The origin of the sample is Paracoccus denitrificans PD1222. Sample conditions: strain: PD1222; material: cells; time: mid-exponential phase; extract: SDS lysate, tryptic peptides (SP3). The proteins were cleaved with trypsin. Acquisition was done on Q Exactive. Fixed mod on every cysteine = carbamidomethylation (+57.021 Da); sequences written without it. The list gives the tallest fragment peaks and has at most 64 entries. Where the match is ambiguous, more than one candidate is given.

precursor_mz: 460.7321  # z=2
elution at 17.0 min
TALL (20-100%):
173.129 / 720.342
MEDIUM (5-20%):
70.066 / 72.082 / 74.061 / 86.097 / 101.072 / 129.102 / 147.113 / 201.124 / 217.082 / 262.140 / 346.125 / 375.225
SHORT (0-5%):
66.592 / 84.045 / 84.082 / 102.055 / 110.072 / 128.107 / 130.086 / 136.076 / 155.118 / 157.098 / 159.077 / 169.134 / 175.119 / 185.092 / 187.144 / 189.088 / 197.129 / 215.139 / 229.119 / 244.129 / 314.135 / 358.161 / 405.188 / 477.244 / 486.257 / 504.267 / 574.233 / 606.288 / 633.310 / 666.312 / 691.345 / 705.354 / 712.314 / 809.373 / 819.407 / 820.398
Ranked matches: {"TVSEELDK": "confident, 99%"}
Modifications: none | Monoisotopic mass: 919.4498 Da | Precursor error: -0.2 ppm | Intensity explained: 81% | Bonds covered: 7 of 7 | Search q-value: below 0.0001
Identified fragments:
ion	m/z
immonium V	72.082
a1	74.061
immonium E-H2O	84.045
immonium K-NH3	84.082
immonium L/I	86.097
immonium E	102.055
y1-H2O	129.102
y1-NH3	130.086
y1	147.113
a2	173.129
int SE-CO	189.088
b2	201.124
int SE	217.082
int LD	229.119
y2-H2O	244.129
y2	262.140
int SEE	346.125
int ELD	358.161
y3	375.225
y4-H2O	486.257
y4	504.267
y5	633.310
y6	720.342
y7	819.407